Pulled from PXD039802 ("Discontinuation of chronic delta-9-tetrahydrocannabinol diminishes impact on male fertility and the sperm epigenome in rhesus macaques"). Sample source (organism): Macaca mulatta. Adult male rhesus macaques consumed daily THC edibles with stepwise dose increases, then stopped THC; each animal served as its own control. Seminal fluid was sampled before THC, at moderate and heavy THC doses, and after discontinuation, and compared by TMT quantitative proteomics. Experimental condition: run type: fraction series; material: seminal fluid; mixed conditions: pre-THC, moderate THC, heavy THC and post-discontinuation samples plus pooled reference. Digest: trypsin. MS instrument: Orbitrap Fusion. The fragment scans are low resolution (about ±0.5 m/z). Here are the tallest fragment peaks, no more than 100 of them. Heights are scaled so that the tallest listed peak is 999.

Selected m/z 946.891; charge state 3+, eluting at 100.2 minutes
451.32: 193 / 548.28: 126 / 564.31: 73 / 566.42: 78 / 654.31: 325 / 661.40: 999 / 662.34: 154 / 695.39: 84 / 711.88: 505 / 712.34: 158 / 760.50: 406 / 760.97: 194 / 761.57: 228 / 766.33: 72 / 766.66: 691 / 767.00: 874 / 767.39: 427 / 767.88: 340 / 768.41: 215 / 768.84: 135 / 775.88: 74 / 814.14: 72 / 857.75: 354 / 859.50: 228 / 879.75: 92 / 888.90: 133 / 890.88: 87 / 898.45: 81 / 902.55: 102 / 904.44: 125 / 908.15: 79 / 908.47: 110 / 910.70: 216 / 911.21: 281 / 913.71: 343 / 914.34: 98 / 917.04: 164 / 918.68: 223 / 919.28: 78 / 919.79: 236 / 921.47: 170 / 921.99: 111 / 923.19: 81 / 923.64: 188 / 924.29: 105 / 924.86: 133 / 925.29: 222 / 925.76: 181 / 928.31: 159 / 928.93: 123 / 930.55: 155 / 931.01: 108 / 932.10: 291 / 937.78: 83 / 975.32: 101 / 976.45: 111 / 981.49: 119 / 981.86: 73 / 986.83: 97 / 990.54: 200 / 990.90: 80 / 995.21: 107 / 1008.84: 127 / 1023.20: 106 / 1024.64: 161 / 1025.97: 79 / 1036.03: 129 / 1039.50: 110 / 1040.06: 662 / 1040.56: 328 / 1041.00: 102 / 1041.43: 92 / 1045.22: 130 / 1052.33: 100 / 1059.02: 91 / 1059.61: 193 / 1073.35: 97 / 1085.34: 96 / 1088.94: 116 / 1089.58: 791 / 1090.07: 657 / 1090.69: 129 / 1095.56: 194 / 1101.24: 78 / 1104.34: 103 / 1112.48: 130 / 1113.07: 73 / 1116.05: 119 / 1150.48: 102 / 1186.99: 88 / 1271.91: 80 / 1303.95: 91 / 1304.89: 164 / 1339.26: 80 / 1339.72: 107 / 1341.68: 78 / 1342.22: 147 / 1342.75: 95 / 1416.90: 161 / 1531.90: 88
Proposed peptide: [TMTpro]-TC[Carbamidomethyl]PK[TMTpro]PDDLPFSIVVPLK[TMTpro] [high, 99%]
Chemical formula: C113[13C]21H219N23[15N]6O34S
Calculated mass: 2837.6547 Da
Intensity explained: 34%
Fragment matches:
- y1 +K[TMTpro], 451.32
- y2 +L, 564.31
- y3 +P, 661.40
- y4 +V, 760.50
- y5 +V, 859.50
- y7 +SI, 1059.61
- y9 +PF, 1303.95
- y10 +L, 1416.90
- y11 +D, 1531.90
- y11^2+, 766.66
- y14^2+ +K[TMTpro]PD, 1088.94
- b2 +[TMTpro]-TC[Carbamidomethyl], 566.42
- b4 +PK[TMTpro], 1095.56
- b6^2+ +PD, 654.31
- b7^2+ +D, 711.88
- b12^2+, 990.54
- b13^2+ +V, 1040.06
- b14^2+ +V, 1089.58
- b4^2+ or b2-H2O, 548.28
- y3 13C, 662.34